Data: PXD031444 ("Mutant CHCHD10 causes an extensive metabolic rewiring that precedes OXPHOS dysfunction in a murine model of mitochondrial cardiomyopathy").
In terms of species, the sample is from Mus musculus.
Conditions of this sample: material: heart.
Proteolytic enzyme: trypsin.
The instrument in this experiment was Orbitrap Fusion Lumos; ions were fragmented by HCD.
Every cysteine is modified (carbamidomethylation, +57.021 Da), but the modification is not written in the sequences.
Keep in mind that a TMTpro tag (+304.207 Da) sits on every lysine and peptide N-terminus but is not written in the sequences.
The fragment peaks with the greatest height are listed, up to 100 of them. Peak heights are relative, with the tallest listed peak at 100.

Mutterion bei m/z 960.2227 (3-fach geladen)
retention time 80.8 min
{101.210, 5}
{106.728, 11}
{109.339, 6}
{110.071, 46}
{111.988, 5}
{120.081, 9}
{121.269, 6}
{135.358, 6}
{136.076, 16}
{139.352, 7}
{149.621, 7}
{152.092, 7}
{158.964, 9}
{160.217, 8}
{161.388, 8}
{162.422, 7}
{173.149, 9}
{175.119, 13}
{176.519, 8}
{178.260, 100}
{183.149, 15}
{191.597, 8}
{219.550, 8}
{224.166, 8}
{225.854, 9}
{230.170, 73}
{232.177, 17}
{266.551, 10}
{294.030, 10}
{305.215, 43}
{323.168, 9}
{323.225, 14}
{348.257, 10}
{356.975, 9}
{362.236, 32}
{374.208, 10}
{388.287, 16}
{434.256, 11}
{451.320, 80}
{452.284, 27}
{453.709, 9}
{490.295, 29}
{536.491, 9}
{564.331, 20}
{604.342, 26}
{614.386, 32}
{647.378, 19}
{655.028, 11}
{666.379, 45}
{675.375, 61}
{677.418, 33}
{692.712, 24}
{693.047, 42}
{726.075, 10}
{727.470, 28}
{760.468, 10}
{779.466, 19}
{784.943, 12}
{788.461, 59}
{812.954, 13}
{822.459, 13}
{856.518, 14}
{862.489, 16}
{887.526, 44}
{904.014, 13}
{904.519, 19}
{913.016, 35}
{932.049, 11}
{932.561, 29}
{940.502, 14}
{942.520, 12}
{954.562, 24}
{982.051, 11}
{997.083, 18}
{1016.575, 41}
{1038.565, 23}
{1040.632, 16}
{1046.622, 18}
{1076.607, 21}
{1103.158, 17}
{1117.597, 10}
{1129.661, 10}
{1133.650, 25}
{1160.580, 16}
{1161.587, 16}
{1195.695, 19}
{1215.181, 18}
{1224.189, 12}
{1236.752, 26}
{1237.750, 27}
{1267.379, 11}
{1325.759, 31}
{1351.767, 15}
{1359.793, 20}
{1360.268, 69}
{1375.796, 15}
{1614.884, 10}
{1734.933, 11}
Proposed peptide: GQNALVELQTQRPVALELYK 90%
Modified residues: only the fixed ones; Molecular formula: C117[13C]14H218N30[15N]4O37; Explained intensity: 34%; Backbone bonds with an ion: 14 of 19; From protein: HBS1-like protein (Hbs1l, Q69ZS7); Order not fixed by the main ion series: Q9-R12, P13-V14, A15-L16
Assigned peaks: y1 = 451.320, b4 = 675.375, b5 = 788.461, b6 = 887.526, whole tag = 305.215, b7 = 1016.575, b1 = 362.236, y2 = 614.386, b2 = 490.295, y3 = 727.470, y8 M+1 = 1237.750, b3 = 604.342, y8 = 1236.752, precursor-NH3(3+) = 954.562, b17(2+) = 1076.607, a4 = 647.378, y6 = 1040.632, imm. Y = 136.076, y4 = 856.518, b12-H2O(2+) = 812.954, y13(2+) = 932.049, b8 = 1129.661, a5 = 760.468